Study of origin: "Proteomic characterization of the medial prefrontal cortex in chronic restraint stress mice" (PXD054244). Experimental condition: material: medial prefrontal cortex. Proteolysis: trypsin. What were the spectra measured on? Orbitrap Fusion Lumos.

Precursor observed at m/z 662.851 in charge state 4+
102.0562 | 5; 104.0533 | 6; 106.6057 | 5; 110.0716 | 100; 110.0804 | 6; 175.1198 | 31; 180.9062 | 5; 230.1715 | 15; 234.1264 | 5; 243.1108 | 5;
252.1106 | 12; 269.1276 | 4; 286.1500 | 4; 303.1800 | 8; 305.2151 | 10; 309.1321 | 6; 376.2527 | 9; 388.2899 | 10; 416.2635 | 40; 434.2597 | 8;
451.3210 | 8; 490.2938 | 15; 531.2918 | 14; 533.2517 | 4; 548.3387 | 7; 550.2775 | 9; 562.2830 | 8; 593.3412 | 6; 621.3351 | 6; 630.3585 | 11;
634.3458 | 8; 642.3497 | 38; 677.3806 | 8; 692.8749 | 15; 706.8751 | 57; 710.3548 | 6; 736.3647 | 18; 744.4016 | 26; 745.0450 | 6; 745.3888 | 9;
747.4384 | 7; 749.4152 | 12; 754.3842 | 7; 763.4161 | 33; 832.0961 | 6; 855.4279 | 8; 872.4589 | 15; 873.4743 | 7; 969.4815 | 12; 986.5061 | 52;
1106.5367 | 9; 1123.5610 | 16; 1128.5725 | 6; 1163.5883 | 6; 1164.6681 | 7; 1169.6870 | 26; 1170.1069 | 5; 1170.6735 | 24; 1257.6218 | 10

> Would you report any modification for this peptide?
Yes, the peptide has a TMTpro tag on the N-terminus and a TMTpro tag on K5.

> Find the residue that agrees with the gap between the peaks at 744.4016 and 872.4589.
Spacing 128.0573 -> glutamine (Q), residue mass 128.0586.

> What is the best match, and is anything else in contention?
(tmtpro)-ANMDK(tmtpro)DELHNQNVDLQR
How sure: almost certain, 99%
Runners-up: n/a

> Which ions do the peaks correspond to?
102.0562 (immonium E); 104.0533 (immonium M); 110.0716 (immonium H); 175.1198 (y(1)); 243.1108 (internal NQ); 252.1106 (internal HN); 286.1500 (y(2)-NH3); 303.1800 (y(2)); 305.2151 (cleaved tag); 376.2527 (b(1)); 416.2635 (y(3)); 490.2938 (b(2)); 531.2918 (y(4)); 548.3387 (internal DK(tmtpro)); 562.2830 (y(9)++); 593.3412 (a(3)); 621.3351 (b(3)); 630.3585 (y(5)); 642.3497 (b(6)++); 677.3806 (internal K(tmtpro)DE); 706.8751 (b(7)++); 736.3647 (b(4)); 744.4016 (y(6)); 745.0450 (b(14)+++); 763.4161 (b(8)++); 855.4279 (y(7)-NH3); 872.4589 (y(7)); 969.4815 (y(8)-NH3); 986.5061 (y(8)); 1106.5367 (y(9)-NH3); 1123.5610 (y(9))

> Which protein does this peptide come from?
Dixin (Dixdc1, Q80Y83), residues 421 to 437.

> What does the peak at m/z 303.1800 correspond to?
m/z 303.1800 is labelled y(2), which refers to the last 2 residues (QR), charge 1+.

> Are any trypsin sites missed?
1, on the C-terminal side of K5.

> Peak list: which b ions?
b1, b2, b3, b4, b6, b7, b8 and b14.